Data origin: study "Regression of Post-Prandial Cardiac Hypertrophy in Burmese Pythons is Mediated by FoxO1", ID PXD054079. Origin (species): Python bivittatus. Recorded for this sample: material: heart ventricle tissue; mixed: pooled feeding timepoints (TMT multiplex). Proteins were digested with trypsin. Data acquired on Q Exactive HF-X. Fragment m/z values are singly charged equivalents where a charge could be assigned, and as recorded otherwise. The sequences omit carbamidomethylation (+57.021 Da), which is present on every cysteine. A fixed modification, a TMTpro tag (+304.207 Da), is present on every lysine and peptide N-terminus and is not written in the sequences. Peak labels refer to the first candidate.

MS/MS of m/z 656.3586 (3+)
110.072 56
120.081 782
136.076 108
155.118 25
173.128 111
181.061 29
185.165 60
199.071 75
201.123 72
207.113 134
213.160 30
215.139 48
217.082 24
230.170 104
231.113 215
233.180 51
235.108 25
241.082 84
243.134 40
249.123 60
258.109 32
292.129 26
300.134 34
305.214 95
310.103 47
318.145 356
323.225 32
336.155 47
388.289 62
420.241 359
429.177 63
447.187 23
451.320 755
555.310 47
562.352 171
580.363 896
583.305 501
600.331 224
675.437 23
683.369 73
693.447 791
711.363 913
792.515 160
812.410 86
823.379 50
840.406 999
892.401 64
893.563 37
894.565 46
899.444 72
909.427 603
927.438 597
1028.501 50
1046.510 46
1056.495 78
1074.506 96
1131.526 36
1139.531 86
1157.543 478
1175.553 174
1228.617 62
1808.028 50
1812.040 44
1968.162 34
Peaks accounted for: 451.320 y1+ +K; 580.363 y2+ +E; 693.447 y3+ +L; 792.515 y4+ +V; 893.563 y5+ +T; 420.241 b1+ +D; 583.305 b2+ +Y; 711.363 b3+ +Q; 840.406 b4+ +E; 927.438 b5+ +S; 1074.506 b6+ +F; 1175.553 b7+ +T; 562.352 y2-H2O+; 675.437 y3-H2O+; 823.379 b4-NH3+; 909.427 b5-H2O+; 1056.495 b6-H2O+; 1157.543 b7-H2O+; 555.310 a2+; 683.369 a3+; 812.410 a4+; 899.444 a5+; 1046.510 a6+; 173.128 internal TV-CO; 185.165 internal VL-CO; 199.071 internal ES-H2O; 201.123 internal TV; 207.113 internal SF-CO; 213.160 internal VL; 215.139 internal LE-CO; 217.082 internal ES; 231.113 internal FT-H2O; 235.108 internal SF; 243.134 internal LE; 249.123 internal FT; 258.109 internal QE; 292.129 internal YQ; 318.145 internal SFT-H2O; 336.155 internal SFT; 120.081 imm. F; 136.076 imm. Y; 305.214 whole tag
Top candidate: DYQESFTVLEK (confidence 99%)
Modified residues: only the fixed ones
Elemental formula: C77[13C]14H141N15[15N]4O28
Calculated mass: 1966.0545 Da
Matched intensity: 89%
Cleavages seen: 10 of 10
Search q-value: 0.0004
Source protein: Delta(3,5)-Delta(2,4)-dienoyl-CoA isomerase, mitochondrial (ECH1, A0A9F5J3F1)